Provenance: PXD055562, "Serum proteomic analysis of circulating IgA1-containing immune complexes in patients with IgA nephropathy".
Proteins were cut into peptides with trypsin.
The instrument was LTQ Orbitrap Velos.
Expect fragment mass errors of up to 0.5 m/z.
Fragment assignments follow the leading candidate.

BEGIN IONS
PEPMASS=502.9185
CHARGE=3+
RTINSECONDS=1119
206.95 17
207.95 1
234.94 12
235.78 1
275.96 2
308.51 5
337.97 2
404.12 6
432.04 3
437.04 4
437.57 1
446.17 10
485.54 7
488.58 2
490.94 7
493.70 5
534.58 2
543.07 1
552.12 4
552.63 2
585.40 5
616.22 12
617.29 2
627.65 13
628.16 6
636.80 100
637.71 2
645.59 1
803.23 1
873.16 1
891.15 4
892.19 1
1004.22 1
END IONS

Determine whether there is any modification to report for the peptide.
None.

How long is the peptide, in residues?
A total of 13 residues.

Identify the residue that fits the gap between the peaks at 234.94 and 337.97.
The gap equals 103.03 and corresponds to cysteine (C), which has a residue mass of 103.01.

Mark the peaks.
| m/z | ion |
|---|---|
| 404.12 | y3 |
| 616.22 | y5 |
| 308.51 | y5++ |
| 585.40 | y10++ |
| 636.80 | y11++ |
| 234.94 | b2 |
| 337.97 | b3 |
| 891.15 | b8 |
| 446.17 | b8++ |
| 552.12 | b10++ |
| 627.65 | y11-H2O++ |
| 437.04 | b8-H2O++ |
| 493.70 | b9-H2O++ |
| 206.95 | a2 |
| 617.29 | y5 iso1 |
| 892.19 | b8 iso1 |

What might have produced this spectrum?
SFCTDHTVLVQTR
Conf.: secure

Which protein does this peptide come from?
Fibronectin (FN1, P02751), residues 399 to 411.

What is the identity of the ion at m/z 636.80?
Identity of m/z 636.80: y11++ - the last 11 residues (CTDHTVLVQTR), charge 2+.

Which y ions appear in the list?
y3, y5, y10 and y11.

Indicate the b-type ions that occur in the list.
b2, b3, b8 and b10.